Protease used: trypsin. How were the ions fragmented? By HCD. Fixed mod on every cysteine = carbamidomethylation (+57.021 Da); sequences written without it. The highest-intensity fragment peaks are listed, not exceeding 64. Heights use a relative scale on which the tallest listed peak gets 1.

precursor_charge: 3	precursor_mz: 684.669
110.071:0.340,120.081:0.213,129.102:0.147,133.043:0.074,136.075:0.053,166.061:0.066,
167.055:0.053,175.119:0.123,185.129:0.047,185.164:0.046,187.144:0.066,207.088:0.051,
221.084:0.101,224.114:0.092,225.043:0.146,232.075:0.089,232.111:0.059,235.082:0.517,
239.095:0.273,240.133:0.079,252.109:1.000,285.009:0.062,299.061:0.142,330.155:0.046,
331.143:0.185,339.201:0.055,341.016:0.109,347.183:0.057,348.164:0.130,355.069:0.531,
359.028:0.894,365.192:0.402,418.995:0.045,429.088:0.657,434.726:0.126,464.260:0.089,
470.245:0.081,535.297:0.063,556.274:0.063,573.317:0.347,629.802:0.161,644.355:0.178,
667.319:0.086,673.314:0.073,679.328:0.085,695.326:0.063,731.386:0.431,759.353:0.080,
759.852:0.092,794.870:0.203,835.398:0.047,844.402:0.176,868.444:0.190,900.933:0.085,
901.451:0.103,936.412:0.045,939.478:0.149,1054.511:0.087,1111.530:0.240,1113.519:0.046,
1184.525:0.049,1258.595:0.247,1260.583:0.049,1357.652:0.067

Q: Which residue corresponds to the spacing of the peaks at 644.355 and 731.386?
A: The peaks are 87.031 apart, matching serine (S) with residue mass 87.032.

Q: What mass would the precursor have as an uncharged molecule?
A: Computed: 2050.985 Da. Method: (m/z − 1.00728) × 3.

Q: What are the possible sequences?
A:
* NHIVACVFGDAHSAPMGLR (99%)

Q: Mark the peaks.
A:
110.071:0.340 [imm H],120.081:0.213 [imm F],129.102:0.147 [?],133.043:0.074 [imm C(cam)],136.075:0.053 [?],166.061:0.066 [?],
167.055:0.053 [?],175.119:0.123 [y1],185.129:0.047 [?],185.164:0.046 [?],187.144:0.066 [?],207.088:0.051 [?],
221.084:0.101 [?],224.114:0.092 [a2],225.043:0.146 [?],232.075:0.089 [int. AC],232.111:0.059 [?],235.082:0.517 [b2-NH3],
239.095:0.273 [?],240.133:0.079 [?],252.109:1.000 [b2],285.009:0.062 [?],299.061:0.142 [?],330.155:0.046 [?],
331.143:0.185 [int. VAC],339.201:0.055 [?],341.016:0.109 [?],347.183:0.057 [b3-H2O],348.164:0.130 [b6 2+],355.069:0.531 [?],
359.028:0.894 [?],365.192:0.402 [b3],418.995:0.045 [?],429.088:0.657 [?],434.726:0.126 [y8 2+],464.260:0.089 [b4],
470.245:0.081 [y9 2+],535.297:0.063 [b5],556.274:0.063 [y11 2+],573.317:0.347 [y5],629.802:0.161 [y12 2+],644.355:0.178 [y6],
667.319:0.086 [?],673.314:0.073 [?],679.328:0.085 [y13 2+],695.326:0.063 [b6],731.386:0.431 [y7],759.353:0.080 [y14 2+],
759.852:0.092 [y14 2+ M+1],794.870:0.203 [y15 2+],835.398:0.047 [y16-H2O 2+],844.402:0.176 [y16 2+],868.444:0.190 [y8],900.933:0.085 [?],
901.451:0.103 [?],936.412:0.045 [?],939.478:0.149 [y9],1054.511:0.087 [y10],1111.530:0.240 [y11],1113.519:0.046 [b10],
1184.525:0.049 [?],1258.595:0.247 [y12],1260.583:0.049 [?],1357.652:0.067 [y13]

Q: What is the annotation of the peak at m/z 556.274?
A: m/z 556.274 is assigned as y11 2+, that is, the last 11 residues (GDAHSAPMGLR), charge 2+.

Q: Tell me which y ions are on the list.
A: y1, y5, y6, y7, y8, y9, y10, y11, y12, y13, y14, y15 and y16.

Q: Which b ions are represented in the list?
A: b2, b3, b4, b5, b6 and b10.